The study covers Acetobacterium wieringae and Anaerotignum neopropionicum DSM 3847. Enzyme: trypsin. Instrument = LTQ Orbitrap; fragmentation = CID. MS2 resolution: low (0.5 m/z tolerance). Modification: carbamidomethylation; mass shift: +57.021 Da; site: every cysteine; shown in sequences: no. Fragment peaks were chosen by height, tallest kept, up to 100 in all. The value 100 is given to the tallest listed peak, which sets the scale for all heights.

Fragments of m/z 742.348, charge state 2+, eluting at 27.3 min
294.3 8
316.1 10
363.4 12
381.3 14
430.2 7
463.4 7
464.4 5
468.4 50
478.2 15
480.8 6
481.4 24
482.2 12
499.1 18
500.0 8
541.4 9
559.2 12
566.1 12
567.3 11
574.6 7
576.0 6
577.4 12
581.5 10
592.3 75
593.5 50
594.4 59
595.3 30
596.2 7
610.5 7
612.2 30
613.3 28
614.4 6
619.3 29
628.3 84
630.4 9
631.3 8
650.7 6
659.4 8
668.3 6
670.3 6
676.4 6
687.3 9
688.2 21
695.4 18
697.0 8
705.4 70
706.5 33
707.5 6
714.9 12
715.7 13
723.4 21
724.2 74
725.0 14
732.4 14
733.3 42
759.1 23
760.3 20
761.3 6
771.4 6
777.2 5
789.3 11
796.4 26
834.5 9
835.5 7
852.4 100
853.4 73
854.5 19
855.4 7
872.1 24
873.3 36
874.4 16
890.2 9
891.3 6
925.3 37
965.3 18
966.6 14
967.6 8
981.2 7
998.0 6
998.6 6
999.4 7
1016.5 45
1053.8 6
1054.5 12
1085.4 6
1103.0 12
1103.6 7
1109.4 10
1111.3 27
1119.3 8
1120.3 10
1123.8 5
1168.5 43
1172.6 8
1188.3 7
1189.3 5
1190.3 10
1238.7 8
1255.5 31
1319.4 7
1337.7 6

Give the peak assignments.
{"b3": 316.1, "y3": 381.3, "b5": 430.2, "y8^2+": 463.4, "y4": 468.4, "b6": 559.2, "y12^2+": 628.3, "b7-18": 670.3, "b7": 688.2, "y6": 695.4, "precursor-18^2+": 733.3, "b8-18": 771.4, "b8": 789.3, "y7": 796.4, "y8": 925.3, "b10-18": 998.6, "b10-17": 999.4, "b10": 1016.5, "y9": 1054.5, "b11-18": 1085.4, "y11": 1168.5, "b12-18": 1172.6, "y12": 1255.5, "b13": 1337.7}

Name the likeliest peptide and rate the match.
DLSGGEETNISSFK
P(correct): 0.99
Alternatives: none in contention

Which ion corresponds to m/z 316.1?
Assignment for m/z 316.1: b3, i.e. the first 3 residues (DLS), charge 1+.